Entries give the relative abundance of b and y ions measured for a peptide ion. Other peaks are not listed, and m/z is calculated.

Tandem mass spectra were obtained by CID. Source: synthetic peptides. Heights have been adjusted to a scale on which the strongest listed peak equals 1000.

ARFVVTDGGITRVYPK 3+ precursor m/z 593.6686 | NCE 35
#1 768.420|1000 = b14++
#2 495.790|450 = y9++
#3 789.425|290 = b7
#4 686.888|270 = b13++
#5 244.166|100 = y2
#6 637.354|90 = b12++
#7 407.229|80 = y3
#8 573.351|80 = b5
#9 763.446|80 = y6
#10 903.468|60 = b9
#11 776.430|50 = y14++
#12 228.146|30 = b2
#13 474.282|30 = b4
#14 553.304|30 = y10++
#15 674.398|30 = b6
#16 382.227|20 = y6++
#17 438.769|20 = y7++
#18 467.279|20 = y8++
#19 653.362|20 = y12++
#20 702.896|20 = y13++
#21 816.946|20 = b15++
#22 846.447|20 = b8
#23 933.552|20 = y8
#24 990.573|20 = y9
#25 506.297|10 = y4
#26 662.398|10 = y5
#27 876.530|10 = y7

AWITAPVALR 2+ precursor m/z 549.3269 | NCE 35
#1 727.446|1000 = y7
#2 840.530|840 = y8
#3 555.361|810 = y5
#4 258.124|670 = b2
#5 371.208|350 = b3
#6 626.398|310 = y6
#7 472.255|210 = b4
#8 543.293|110 = b5
#9 420.769|70 = y8++
#10 513.808|30 = y9++
#11 175.119|20 = y1
#12 288.203|20 = y2
#13 359.240|20 = y3
#14 923.535|20 = b9
#15 810.451|10 = b8

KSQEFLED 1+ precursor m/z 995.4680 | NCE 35
#1 862.430|1000 = b7
#2 733.388|600 = b6
#3 620.304|180 = b5
#4 473.235|90 = b4
#5 780.341|70 = y6
#6 867.373|70 = y7
#7 652.282|30 = y5
#8 344.193|20 = b3
#9 523.240|20 = y4

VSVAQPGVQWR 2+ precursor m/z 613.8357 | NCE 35
#1 742.399|1000 = y6
#2 485.272|270 = b5
#3 870.458|180 = y7
#4 489.257|110 = y3
#5 941.495|100 = y8
#6 520.785|90 = y9++
#7 357.213|80 = b4
#8 738.414|60 = b8
#9 361.198|50 = y2
#10 866.473|40 = b9
#11 286.176|30 = b3
#12 564.301|30 = y10++
#13 435.733|20 = y7++
#14 582.325|20 = b6
#15 645.347|20 = y5
#16 1052.552|20 = b10
#17 471.251|10 = y8++
#18 588.325|10 = y4

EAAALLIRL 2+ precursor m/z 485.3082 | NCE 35
#1 514.371|1000 = y4
#2 419.761|720 = b8++
#3 401.287|700 = y3
#4 288.203|520 = y2
#5 627.455|400 = y5
#6 420.787|220 = y8++
#7 838.515|220 = b8
#8 456.245|170 = b5
#9 569.329|170 = b6
#10 698.492|110 = y6
#11 682.413|90 = b7
#12 769.529|90 = y7
#13 343.161|80 = b4
#14 201.087|50 = b2
#15 272.124|40 = b3
#16 385.268|40 = y7++
#17 314.231|20 = y5++
#18 840.567|20 = y8

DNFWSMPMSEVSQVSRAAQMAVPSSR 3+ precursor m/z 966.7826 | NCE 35
#1 1059.525|1000 = y20++
#2 1168.561|680 = y22++
#3 1227.056|160 = b22++
#4 446.236|120 = y4
#5 945.479|120 = y18++
#6 946.477|100 = y9
#7 1076.483|90 = b19++
#8 1125.045|90 = y21++
#9 941.417|80 = b16++
#10 1177.522|80 = b21++
#11 875.440|70 = y8
#12 377.146|60 = b3
#13 545.304|60 = y5
#14 650.257|60 = b5
#15 747.382|60 = y7
#16 781.297|60 = b6
#17 1142.003|60 = b20++
#18 616.341|50 = y6
#19 680.362|50 = y13++
#20 563.225|40 = b4
#21 630.828|40 = y12++
#22 787.907|40 = y15++
#23 837.441|40 = y16++
#24 1012.454|40 = b18++
#25 1335.135|40 = y24++
#26 587.311|30 = y11++
#27 1173.616|30 = y11
#28 1275.582|30 = b23++
#29 744.391|20 = y14++
#30 878.350|20 = b7
#31 901.963|20 = y17++
#32 1017.515|20 = y10
#33 1096.423|20 = b9
#34 1260.648|20 = y12
#35 1324.534|20 = b11
#36 1009.391|10 = b8
#37 1225.465|10 = b10

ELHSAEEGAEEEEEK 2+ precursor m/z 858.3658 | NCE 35
#1 737.302|1000 = y13++
#2 1336.539|850 = y12
#3 920.384|650 = y8
#4 1178.469|600 = y10
#5 1249.507|550 = y11
#6 796.347|400 = b7
#7 1049.427|400 = y9
#8 380.193|250 = b3
#9 663.283|250 = y5
#10 667.305|250 = b6
#11 792.326|200 = y6
#12 793.844|150 = y14++
#13 276.155|100 = y2
#14 467.225|100 = b4
#15 534.241|100 = y4
#16 538.262|100 = b5
#17 1053.448|100 = b10
#18 1440.576|100 = b13
#19 668.773|50 = y12++
#20 924.406|50 = b9
#21 1473.598|50 = y13

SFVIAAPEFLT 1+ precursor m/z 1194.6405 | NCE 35
#1 1075.582|1000 = b10
#2 606.313|580 = y5
#3 962.498|470 = b9
#4 677.350|190 = y6
#5 748.388|100 = y7
#6 589.334|80 = b6
#7 861.472|60 = y8
#8 815.430|30 = b8
#9 960.540|30 = y9
#10 518.297|20 = b5

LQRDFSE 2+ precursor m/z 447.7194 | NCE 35
#1 747.378|1000 = b6
#2 653.289|657 = y5
#3 660.346|657 = b5
#4 235.092|505 = y2
#5 148.060|323 = y1
#6 374.193|222 = b6++
#7 242.150|192 = b2
#8 398.251|141 = b3
#9 513.278|141 = b4
#10 781.348|141 = y6
#11 382.161|81 = y3
#12 391.177|61 = y6++
#13 497.188|30 = y4
#14 330.677|20 = b5++

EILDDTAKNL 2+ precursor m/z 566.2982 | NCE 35
#1 500.751|1000 = b9++
#2 501.777|500 = y9++
#3 445.277|432 = y4
#4 889.463|392 = y8
#5 776.378|324 = y7
#6 886.452|311 = b8
#7 246.145|216 = y2
#8 1000.495|189 = b9
#9 374.240|176 = y3
#10 243.134|162 = b2
#11 758.357|162 = b7
#12 546.325|149 = y5
#13 661.352|135 = y6
#14 356.218|54 = b3
#15 471.245|54 = b4
#16 1002.547|54 = y9
#17 687.320|41 = b6
#18 586.272|14 = b5

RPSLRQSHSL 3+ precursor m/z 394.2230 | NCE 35
#1 481.768|1000 = b8++
#2 356.193|676 = y3
#3 525.284|379 = b9++
#4 219.134|216 = y2
#5 341.193|189 = b3
#6 413.238|54 = b7++
#7 512.780|54 = y9++
#8 132.102|27 = y1
#9 305.693|27 = b5++

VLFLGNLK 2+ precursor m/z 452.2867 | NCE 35
#1 691.414|1000 = y6
#2 213.160|280 = b2
#3 431.261|180 = y4
#4 544.345|140 = y5
#5 360.228|110 = b3
#6 346.211|60 = y6++
#7 473.312|60 = b4
#8 804.498|30 = y7
#9 374.240|10 = y3
#10 402.753|10 = y7++

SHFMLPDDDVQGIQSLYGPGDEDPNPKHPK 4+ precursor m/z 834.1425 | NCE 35
#1 775.865|1000 = y14++
#2 694.334|740 = y13++
#3 1025.005|570 = y19++
#4 939.953|530 = y17++
#5 875.923|480 = y16++
#6 1089.035|250 = y20++
#7 973.951|240 = b17++
#8 726.359|230 = y20+++
#9 906.760|230 = y25+++
#10 728.332|220 = b13++
#11 932.495|210 = y8
#12 616.291|180 = b5
#13 665.823|180 = y12++
#14 671.790|180 = b12++
#15 892.420|170 = b16++
#16 792.362|150 = b14++
#17 720.415|140 = y6
#18 817.468|130 = y7
#19 1037.157|130 = y28+++
#20 1058.425|120 = b9
#21 996.495|110 = y18++
#22 1002.462|100 = b18++
#23 1157.493|100 = b10
#24 579.250|70 = b10++
#25 617.297|70 = y11++
#26 409.238|60 = y7++
#27 626.971|50 = y17+++
#28 643.280|50 = b11++
#29 759.382|50 = y21+++
#30 944.454|50 = y26+++
#31 988.134|50 = y27+++
#32 606.372|40 = y5
#33 1061.537|40 = y9
#34 1285.552|40 = b11
#35 1342.573|40 = b12
#36 529.716|30 = b9++
#37 588.786|30 = y10++
#38 874.409|30 = y24+++
#39 1030.801|30 = b28+++
#40 1455.657|30 = b13
#41 372.167|20 = b3
#42 381.224|20 = y3
#43 444.218|20 = y12+++
#44 503.207|20 = b4
#45 531.272|20 = y9++
#46 664.666|20 = y18+++
#47 683.673|20 = y19+++
#48 713.344|20 = b6
#49 797.724|20 = y22+++
#50 1063.152|20 = b29+++
#51 1079.499|20 = b20++
#52 1138.569|20 = y21++
#53 1259.047|20 = b23++
#54 1359.636|10 = y25++